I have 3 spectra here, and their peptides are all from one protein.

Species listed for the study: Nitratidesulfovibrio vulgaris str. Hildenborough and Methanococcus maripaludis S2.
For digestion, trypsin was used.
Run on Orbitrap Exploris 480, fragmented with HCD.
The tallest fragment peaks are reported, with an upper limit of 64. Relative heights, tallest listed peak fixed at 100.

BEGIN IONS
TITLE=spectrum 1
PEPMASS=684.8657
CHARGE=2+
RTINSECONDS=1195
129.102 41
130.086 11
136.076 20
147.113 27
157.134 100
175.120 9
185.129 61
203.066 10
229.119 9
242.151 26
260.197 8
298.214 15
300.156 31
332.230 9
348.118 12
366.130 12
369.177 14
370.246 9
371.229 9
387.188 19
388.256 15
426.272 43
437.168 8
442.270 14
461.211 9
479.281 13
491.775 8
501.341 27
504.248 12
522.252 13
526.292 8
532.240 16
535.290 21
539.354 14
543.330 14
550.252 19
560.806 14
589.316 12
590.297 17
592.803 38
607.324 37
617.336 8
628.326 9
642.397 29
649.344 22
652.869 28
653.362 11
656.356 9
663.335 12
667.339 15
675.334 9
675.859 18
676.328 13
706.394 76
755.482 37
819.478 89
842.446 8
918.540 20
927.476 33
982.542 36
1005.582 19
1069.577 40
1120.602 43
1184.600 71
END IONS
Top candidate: ALDSYLVQM(ox)GKK
Posterior probability: 0.99
Fragment matches:
ion	m/z
y1-H2O	129.102
y1-NH3	130.086
immonium Y	136.076
y1	147.113
a2	157.134
b2	185.129
int(DS)	203.066
int(LD)	229.119
b3	300.156
y3	332.230
int(DSY-H2O)	348.118
int(DSY)	366.130
b4-H2O	369.177
b4	387.188
y8^2+	491.775
b5-H2O	532.240
y9^2+	535.290
y5-CH4SO	543.330
b5	550.252
y10-CH4SO^2+	560.806
y5-NH3	590.297
y10^2+	592.803
y5	607.324
y6-CH4SO	642.397
y11^2+	649.344
prec-CH4SO^2+	652.869
b6	663.335
prec-H2O^2+	675.859
y6	706.394
y7-CH4SO	755.482
y7	819.478
y8-CH4SO	918.540
y8	982.542
y9	1069.577
y10-CH4SO	1120.602
y10	1184.600

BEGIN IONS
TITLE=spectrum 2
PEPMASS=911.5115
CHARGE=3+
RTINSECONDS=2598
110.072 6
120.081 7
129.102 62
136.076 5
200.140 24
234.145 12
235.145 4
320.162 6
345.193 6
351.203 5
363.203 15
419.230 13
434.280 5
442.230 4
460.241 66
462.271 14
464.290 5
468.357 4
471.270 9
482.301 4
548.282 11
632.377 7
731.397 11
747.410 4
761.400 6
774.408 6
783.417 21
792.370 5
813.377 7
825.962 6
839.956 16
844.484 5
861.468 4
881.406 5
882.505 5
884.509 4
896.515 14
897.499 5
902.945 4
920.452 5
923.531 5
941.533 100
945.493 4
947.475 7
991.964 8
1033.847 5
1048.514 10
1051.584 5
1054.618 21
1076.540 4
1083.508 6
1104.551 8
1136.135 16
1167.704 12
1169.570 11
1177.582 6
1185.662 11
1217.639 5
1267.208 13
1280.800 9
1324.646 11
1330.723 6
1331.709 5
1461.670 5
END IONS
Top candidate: AKYVGLDAEETFKLLIPLGTIPESK
Posterior probability: 0.99
Fragment matches:
ion	m/z
immonium F	120.081
y1-H2O	129.102
immonium Y	136.076
b2	200.140
y2	234.145
int(YVG)	320.162
b3-H2O	345.193
b3	363.203
a4	434.280
y4-H2O	442.230
y4	460.241
b4	462.271
int(KLLI)	468.357
y9^2+	471.270
int(PLGTI)	482.301
b6	632.377
y7	731.397
b7	747.410
b14-H2O^2+	774.408
b14^2+	783.417
b15^2+	839.956
y8	844.484
y16-H2O^2+	884.509
b16^2+	896.515
y9-H2O	923.531
y9	941.533
b9	947.475
y10	1054.618
b10	1076.540
y21^2+	1136.135
y11	1167.704
b11	1177.582
b22^2+	1185.662
y23^2+	1267.208
y12	1280.800
b12	1324.646
Likely co-fragmented peptide: TVRPEDDPFVEHYQTPAILEILYKEDPEFR, 4+, precursor 912.46. Ions: y4 548.282, b7 813.377, y7 920.452, y8 1083.508

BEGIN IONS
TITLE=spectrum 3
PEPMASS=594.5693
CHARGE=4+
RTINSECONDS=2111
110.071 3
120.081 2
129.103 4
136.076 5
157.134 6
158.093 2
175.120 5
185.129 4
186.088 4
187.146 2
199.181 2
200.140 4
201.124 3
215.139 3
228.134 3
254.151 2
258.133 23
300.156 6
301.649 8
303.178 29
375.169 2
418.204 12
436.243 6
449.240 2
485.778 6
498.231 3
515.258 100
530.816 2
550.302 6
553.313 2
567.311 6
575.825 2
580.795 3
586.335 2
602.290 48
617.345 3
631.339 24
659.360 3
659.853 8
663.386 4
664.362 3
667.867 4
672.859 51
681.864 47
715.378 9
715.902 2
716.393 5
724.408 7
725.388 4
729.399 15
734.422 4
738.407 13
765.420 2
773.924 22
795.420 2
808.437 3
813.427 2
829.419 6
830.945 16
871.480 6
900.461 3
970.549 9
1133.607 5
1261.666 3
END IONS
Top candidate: ALDIHLAHVYQTLANISPDGAR
Posterior probability: 0.99
Fragment matches:
ion	m/z
immonium H	110.071
immonium Y	136.076
a2	157.134
y1-NH3	158.093
y1	175.120
b2	185.129
int(AN)	186.088
int(TL-CO)	187.146
int(NI-CO)	200.140
int(IS)	201.124
int(TL)	215.139
int(NI)	228.134
y5^2+	258.133
b3	300.156
y6^2+	301.649
y3	303.178
y4	418.204
b8^2+	436.243
b9^2+	485.778
y5-NH3	498.231
y5	515.258
b5	550.302
b10^2+	567.311
y6	602.290
b11^2+	631.339
b6	663.386
b12-H2O^2+	672.859
b12^2+	681.864
y7	715.378
b13-H2O^2+	729.399
b7	734.422
b13^2+	738.407
b14^2+	773.924
y8	829.419
b15^2+	830.945
b8	871.480
y9	900.461
b9	970.549
b10	1133.607
b11	1261.666

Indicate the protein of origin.
A-type ATP synthase subunit C (atpC, Q6LYE9, Methanococcus maripaludis).

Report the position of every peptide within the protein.
ALDIHLAHVYQTLANISPDGAR (109-130), AKYVGLDAEETFKLLIPLGTIPESK (151-175), ALDSYLVQMGKK (332-343).

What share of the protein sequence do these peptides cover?
15% (59 of 391 residues).